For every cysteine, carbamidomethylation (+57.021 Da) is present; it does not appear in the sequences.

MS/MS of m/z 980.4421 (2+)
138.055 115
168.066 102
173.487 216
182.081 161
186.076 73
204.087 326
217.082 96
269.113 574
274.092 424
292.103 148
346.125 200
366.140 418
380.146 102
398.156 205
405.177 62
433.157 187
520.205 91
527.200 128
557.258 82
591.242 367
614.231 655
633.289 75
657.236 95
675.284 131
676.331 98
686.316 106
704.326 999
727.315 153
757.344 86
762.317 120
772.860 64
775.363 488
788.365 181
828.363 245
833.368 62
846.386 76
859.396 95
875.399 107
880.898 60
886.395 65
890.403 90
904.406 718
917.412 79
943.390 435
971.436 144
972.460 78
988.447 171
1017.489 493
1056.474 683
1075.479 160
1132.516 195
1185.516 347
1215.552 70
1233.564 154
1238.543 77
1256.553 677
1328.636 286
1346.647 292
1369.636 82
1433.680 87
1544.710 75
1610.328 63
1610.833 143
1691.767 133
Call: AAFDDAIAELDTLSEESY (confidence 99%)
Elemental formula: C85H126N18O35; Calculated mass: 1958.8633 Da; Bond coverage: 14 of 17; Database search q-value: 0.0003; Observed mass: 1958.870 Da; Cleavage: one end was not made by the enzyme; Order taken from the database: A1-D4
Labelled peaks:
138.055 115 ?
168.066 102 ?
173.487 216 ?
182.081 161 y1
186.076 73 ?
204.087 326 ?
217.082 96 internal-DT
269.113 574 y2
274.092 424 ?
292.103 148 ?
346.125 200 internal-SEE
366.140 418 ?
380.146 102 y3-H2O
398.156 205 y3
405.177 62 b4
433.157 187 internal-SEES
520.205 91 b5
527.200 128 y4
557.258 82 ?
591.242 367 b6
614.231 655 y5
633.289 75 ?
657.236 95 ?
675.284 131 ?
676.331 98 a7
686.316 106 b7-H2O
704.326 999 b7
727.315 153 y6
757.344 86 ?
762.317 120 ?
772.860 64 ?
775.363 488 b8
788.365 181 ?
828.363 245 y7
833.368 62 ?
846.386 76 ?
859.396 95 ?
875.399 107 ?
880.898 60 ?
886.395 65 b9-H2O
890.403 90 ?
904.406 718 b9
917.412 79 ?
943.390 435 y8
971.436 144 precursor-H2O²⁺
972.460 78 ?
988.447 171 ?
1017.489 493 b10
1056.474 683 y9
1075.479 160 ?
1132.516 195 b11
1185.516 347 y10
1215.552 70 b12-H2O
1233.564 154 b12
1238.543 77 y11-H2O
1256.553 677 y11
1328.636 286 b13-H2O
1346.647 292 b13
1369.636 82 y12
1433.680 87 b14
1544.710 75 b15-H2O
1610.328 63 ?
1610.833 143 ?
1691.767 133 b16

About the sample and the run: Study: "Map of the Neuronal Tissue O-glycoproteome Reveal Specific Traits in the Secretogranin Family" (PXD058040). The specimen is from Homo sapiens. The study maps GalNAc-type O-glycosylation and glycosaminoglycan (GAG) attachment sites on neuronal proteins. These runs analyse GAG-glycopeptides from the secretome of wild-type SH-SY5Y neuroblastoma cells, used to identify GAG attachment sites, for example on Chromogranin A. The sample: strain: SH-SY5Y; material: conditioned culture medium (secretome); genotype: wild type; medium: serum-free RPMI. The digestion used trypsin. Fragmentation by HCD; spectra measured on Orbitrap Fusion.